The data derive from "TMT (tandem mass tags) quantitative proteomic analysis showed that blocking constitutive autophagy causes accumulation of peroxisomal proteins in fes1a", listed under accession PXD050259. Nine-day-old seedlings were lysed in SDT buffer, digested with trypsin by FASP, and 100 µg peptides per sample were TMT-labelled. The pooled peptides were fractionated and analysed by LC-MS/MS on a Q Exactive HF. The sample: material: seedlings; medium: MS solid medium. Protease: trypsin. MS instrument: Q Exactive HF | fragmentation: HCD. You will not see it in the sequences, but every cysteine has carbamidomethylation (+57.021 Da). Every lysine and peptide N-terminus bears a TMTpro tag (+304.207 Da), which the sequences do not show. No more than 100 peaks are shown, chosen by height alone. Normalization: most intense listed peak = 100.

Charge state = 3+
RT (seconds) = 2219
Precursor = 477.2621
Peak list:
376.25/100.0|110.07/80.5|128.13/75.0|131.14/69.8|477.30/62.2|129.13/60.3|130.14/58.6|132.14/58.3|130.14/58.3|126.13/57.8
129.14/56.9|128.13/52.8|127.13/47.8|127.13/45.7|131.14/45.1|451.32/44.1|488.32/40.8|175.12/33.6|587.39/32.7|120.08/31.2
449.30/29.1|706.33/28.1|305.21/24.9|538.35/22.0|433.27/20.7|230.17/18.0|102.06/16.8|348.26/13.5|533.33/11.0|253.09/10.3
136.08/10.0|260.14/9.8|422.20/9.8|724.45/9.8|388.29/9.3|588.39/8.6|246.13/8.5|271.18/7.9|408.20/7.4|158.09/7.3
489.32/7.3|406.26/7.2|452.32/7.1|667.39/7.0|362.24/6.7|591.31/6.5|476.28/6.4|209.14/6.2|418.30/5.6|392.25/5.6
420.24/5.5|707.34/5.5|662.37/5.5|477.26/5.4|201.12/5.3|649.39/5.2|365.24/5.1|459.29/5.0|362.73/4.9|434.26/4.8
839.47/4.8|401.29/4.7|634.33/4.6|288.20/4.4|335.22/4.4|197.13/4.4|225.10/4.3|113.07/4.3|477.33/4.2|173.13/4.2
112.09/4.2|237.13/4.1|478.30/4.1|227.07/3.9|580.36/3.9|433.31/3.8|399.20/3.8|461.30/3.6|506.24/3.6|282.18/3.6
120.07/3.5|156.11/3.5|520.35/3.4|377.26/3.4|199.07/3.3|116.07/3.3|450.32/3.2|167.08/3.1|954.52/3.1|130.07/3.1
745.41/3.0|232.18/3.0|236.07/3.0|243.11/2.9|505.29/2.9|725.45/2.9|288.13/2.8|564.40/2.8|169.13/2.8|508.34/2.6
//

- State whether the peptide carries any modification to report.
  No, none.

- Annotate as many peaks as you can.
  y1 +R = 175.12, y2 +I = 288.20, y3 +L = 401.29, y4 +S = 488.32, y5 +V = 587.39, y6 +H = 724.45, y6++ = 362.73, y7 +D = 839.47, y7++ = 420.24, b1 +G = 362.24, b3 +ND = 591.31, b4 +D = 706.33, b5++ +H = 422.20, y1-NH3 = 158.09, y2-NH3 = 271.18, b7-H2O++ = 506.24, parent+++ = 477.26, imm(H) = 110.07, imm(R-NH3) = 112.09, tag ion = 305.21, reporter ion = 126.13, reporter ion = 127.13, reporter ion = 127.13, reporter ion = 128.13, reporter ion = 128.13, reporter ion = 129.13, reporter ion = 129.14, reporter ion = 130.14, reporter ion = 130.14, reporter ion = 131.14, reporter ion = 131.14, reporter ion = 132.14, y4 M+1 = 489.32, y5 M+1 = 588.39, b4 M+1 = 707.34, y6 M+1 = 725.45

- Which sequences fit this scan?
  - GNDDHVSLIR - 99%

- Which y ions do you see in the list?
  y1, y2, y3, y4, y5, y6 and y7.

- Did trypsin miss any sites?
  Missed sites: 0.

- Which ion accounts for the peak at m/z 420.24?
  m/z 420.24 is labelled y7++, which refers to the last 7 residues (DHVSLIR), charge 2+.